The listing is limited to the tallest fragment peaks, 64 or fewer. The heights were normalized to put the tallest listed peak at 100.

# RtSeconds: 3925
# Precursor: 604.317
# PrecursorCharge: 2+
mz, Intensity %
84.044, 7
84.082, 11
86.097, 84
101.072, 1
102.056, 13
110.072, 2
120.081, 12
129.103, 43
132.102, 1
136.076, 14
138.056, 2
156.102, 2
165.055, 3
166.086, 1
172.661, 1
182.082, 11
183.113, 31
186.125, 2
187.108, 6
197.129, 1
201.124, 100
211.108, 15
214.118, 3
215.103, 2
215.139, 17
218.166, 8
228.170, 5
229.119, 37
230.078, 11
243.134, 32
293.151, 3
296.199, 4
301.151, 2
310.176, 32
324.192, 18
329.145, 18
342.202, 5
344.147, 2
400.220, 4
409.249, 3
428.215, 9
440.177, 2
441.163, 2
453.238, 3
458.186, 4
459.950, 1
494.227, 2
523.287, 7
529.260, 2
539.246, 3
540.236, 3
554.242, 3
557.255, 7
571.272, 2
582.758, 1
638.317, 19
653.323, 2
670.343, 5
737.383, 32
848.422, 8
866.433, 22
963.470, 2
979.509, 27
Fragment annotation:
y1 182.082
y2 310.176
y3 409.249
y4 523.287
y5 638.317
y6 737.383
y7 866.433
y8 979.509
b2 229.119
b3 342.202
y2-NH3 293.151
y7-H2O 848.422
b2-H2O 211.108
b3-H2O 324.192
b4-H2O 453.238
a1 102.056
a2 201.124
int(NV-CO) 186.125
int(VD-CO) 187.108
int(NV) 214.118
int(VD) 215.103
int(LE-CO) 215.139
int(VK) 228.170
int(DN) 230.078
int(LE) 243.134
int(VDN) 329.145
int(EVD) 344.147
int(VDNV) 428.215
int(EVDN) 458.186
immonium E-H2O 84.044
immonium K-NH3 84.082
immonium L/I 86.097
immonium Y 136.076
Assignment: EVLEVDNVKY (0.99)
Formula: C54H86N12O19
Calculated mass: 1206.6132 Da
Intensity explained: 79%
Backbone bonds with an ion: 8 of 9
Protein's organism: Homo sapiens
Observed mass: 1206.619 Da
Residues the ladder does not order: E1-V2

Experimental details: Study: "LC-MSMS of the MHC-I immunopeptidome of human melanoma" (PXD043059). The origin of the sample is Homo sapiens. The sample: extract: MHC class I immunoprecipitated peptides. No digest: the peptides were measured without adding a protease. Measurements were performed with orbitrap as the instrument.